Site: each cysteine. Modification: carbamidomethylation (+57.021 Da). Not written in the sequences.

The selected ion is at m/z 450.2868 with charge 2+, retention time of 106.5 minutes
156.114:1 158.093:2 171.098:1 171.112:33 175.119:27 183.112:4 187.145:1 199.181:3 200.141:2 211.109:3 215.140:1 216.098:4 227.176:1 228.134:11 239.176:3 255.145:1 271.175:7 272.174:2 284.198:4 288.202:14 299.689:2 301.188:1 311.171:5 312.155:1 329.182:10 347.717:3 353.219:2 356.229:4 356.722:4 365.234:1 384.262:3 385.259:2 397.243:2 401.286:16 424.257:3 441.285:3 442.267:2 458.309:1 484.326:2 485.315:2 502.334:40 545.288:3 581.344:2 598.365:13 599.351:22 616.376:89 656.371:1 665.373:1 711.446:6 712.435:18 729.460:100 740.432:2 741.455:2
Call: GILNTLLR, probability 99%
Molecular formula: C40H74N12O11
Precursor mass error: -1.1 ppm
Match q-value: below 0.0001
From protein: NADH dehydrogenase subunit, putative (SPO1006, Q5LUP7)
Neutral mass: 898.559 Da
Residues whose order the peaks leave open: G1-I2
Labelled peaks:
  175.119 y1
  288.202 y2
  401.286 y3
  502.334 y4
  616.376 y5
  729.460 y6
  365.234 y6++
  171.112 b2
  284.198 b3
  158.093 y1-NH3
  271.175 y2-NH3
  384.262 y3-NH3
  484.326 y4-H2O
  598.365 y5-H2O
  599.351 y5-NH3
  299.689 y5-H2O++
  711.446 y6-H2O
  712.435 y6-NH3
  356.229 y6-H2O++
  356.722 y6-NH3++
  441.285 precursor-H2O++
  187.145 int(TL-CO)
  199.181 int(IL-CO)
  200.141 int(LN-CO)
  215.140 int(TL)
  216.098 int(NT)
  227.176 int(IL)
  228.134 int(LN)
  311.171 int(LNT-H2O)
  329.182 int(LNT)
  442.267 int(ILNT)

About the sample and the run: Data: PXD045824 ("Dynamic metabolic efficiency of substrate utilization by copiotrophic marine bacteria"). Species listed for the study: Alteromonas macleodii and Ruegeria pomeroyi DSS-3. Experimental condition: strain: DSS-3; material: cells; medium: acetate. Proteins were cut into peptides with trypsin. Acquisition was done on Orbitrap Fusion.